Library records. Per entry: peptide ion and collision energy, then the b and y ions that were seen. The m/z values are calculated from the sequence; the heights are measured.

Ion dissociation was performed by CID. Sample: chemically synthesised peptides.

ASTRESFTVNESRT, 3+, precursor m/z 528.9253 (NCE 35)
276.167 (3)[y2] 303.646 (14)[y5++] 353.180 (13)[y6++] 363.199 (27)[y3] 390.188 (5)[b7++] 403.704 (6)[y7++] 416.225 (3)[b4] 440.712 (22)[b8++]
477.238 (7)[y8++] 490.246 (30)[b9++] 492.241 (23)[y4] 520.754 (4)[y9++] 545.268 (2)[b5] 547.267 (15)[b10++] 585.275 (1)[y10++] 606.284 (100)[y5]
611.789 (29)[b11++] 632.300 (4)[b6] 655.305 (4)[b12++] 705.353 (18)[y6] 713.850 (4)[y12++] 733.355 (41)[b13++] 757.366 (1)[y13++] 779.368 (12)[b7]
806.400 (5)[y7] 880.416 (15)[b8] 979.484 (10)[b9]

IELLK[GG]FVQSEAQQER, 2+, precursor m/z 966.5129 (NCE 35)
304.162 (4)[y2] 356.218 (15)[b3] 424.199 (2)[y7++] 432.220 (19)[y3] 469.302 (15)[b4] 543.321 (4)[b8++] 560.279 (19)[y4] 631.316 (39)[y5]
686.877 (2)[b11++] 711.440 (30)[b5] 732.365 (22)[y11++] 750.906 (2)[b12++] 760.358 (26)[y6] 788.908 (26)[y12++] 814.936 (2)[b13++] 845.450 (37)[y13++]
847.390 (78)[y7] 858.508 (24)[b6] 879.457 (1)[b14++] 909.971 (35)[y14++] 957.577 (52)[b7] 975.449 (46)[y8] 1074.517 (56)[y9] 1085.635 (32)[b8]
1172.667 (10)[b9] 1221.586 (100)[y10] 1301.710 (14)[b10] 1372.747 (14)[b11] 1463.724 (24)[y11] 1500.806 (14)[b12] 1576.808 (2)[y12] 1628.864 (7)[b13]
1689.892 (1)[y13] 1757.907 (10)[b14]

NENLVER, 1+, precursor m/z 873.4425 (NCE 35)
304.162 (2)[y2] 358.136 (13)[b3] 403.230 (2)[y3] 471.220 (22)[b4] 516.314 (5)[y4] 570.288 (6)[b5] 630.357 (100)[y5] 699.331 (4)[b6]
759.400 (4)[y6]

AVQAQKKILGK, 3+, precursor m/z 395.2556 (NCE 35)
147.113 (1)[y1] 171.113 (10)[b2] 204.134 (1)[y2] 299.171 (2)[b3] 317.218 (3)[y3] 343.750 (1)[y6++] 370.208 (4)[b4] 377.732 (2)[b7++]
430.302 (3)[y4] 434.274 (7)[b8++] 443.298 (17)[y8++] 490.816 (4)[b9++] 498.267 (65)[b5] 507.327 (100)[y9++] 519.327 (3)[b10++] 556.861 (8)[y10++]
558.397 (2)[y5]

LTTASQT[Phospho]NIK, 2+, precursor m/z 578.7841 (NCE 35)
215.139 (15)[b2] 260.197 (12)[y2] 316.187 (9)[b3] 342.160 (3)[y5++] 374.240 (8)[y3] 385.676 (7)[y6++] 387.224 (38)[b4] 421.194 (4)[y7++]
471.718 (100)[y8++] 474.256 (16)[b5] 522.242 (20)[y9++] 555.254 (21)[y4] 602.314 (4)[b6] 683.312 (17)[y5] 770.344 (90)[y6] 783.328 (8)[b7]
841.382 (27)[y7] 897.371 (20)[b8] 942.429 (59)[y8] 1010.455 (19)[b9] 1043.477 (3)[y9]

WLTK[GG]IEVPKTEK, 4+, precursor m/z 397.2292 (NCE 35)
147.113 (2)[y1] 276.155 (1)[y2] 277.492 (2)[y7+++] 300.171 (10)[b2] 301.679 (10)[y5++] 315.187 (3)[y8+++] 322.182 (4)[b4++] 351.213 (17)[y6++]
377.203 (7)[y3] 378.724 (80)[b5++] 401.218 (2)[b3] 415.735 (19)[y7++] 429.582 (100)[y10+++] 443.245 (1)[b6++] 467.277 (36)[y11+++] 472.277 (34)[y8++]
480.601 (18)[b11+++] 505.298 (10)[y4] 593.346 (2)[y9++] 602.351 (5)[y5] 643.356 (1)[b4]